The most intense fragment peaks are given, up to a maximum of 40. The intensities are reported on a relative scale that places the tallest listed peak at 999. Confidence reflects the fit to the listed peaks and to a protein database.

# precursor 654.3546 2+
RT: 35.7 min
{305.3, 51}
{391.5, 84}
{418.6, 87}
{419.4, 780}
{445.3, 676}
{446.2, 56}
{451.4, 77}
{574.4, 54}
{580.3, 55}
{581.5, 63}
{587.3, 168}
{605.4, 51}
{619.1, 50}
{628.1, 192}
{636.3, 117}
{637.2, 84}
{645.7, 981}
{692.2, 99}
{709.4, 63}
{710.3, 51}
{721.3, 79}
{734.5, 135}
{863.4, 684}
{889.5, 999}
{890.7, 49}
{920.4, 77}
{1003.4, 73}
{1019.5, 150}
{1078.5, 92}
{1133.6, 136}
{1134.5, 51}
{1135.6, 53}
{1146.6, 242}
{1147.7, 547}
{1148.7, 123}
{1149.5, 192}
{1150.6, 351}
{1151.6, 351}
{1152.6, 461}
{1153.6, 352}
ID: [TMTpro]-NPAFEGVNR
Confidence: 99%
Formula: C51[13C]7H91N15[15N]2O17
Precursor mass error: -0.6 ppm
Matched intensity: 56%
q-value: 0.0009
Source protein: Rho GTPase-activating protein 29 (ARHGAP29, Q52LW3)
Fragment annotation: {"889.5": "y8", "645.7": "p-H2O++", "419.4": "b1", "863.4": "b5", "445.3": "y4", "587.3": "b3", "1019.5": "b7", "1133.6": "b8", "734.5": "b4", "721.3": "y6", "920.4": "b6", "446.2": "y4 M+1", "574.4": "y5", "1134.5": "b8 M+1", "890.7": "y8 M+1"}

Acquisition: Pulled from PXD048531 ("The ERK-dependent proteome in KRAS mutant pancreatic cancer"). Sampled organism(s): Homo sapiens. Sample details: material: cultured cells; health: pancreatic ductal adenocarcinoma (KRAS mutant); extract: total peptides (global proteome); multiplexed conditions: SCH772984 1 uM vs vehicle (DMSO), 1 h and 24 h; fraction: 16. Peptides were generated by digestion with trypsin. Instrument and fragmentation method: Orbitrap Fusion Lumos, CID. Expect fragment mass errors of up to 0.5 m/z.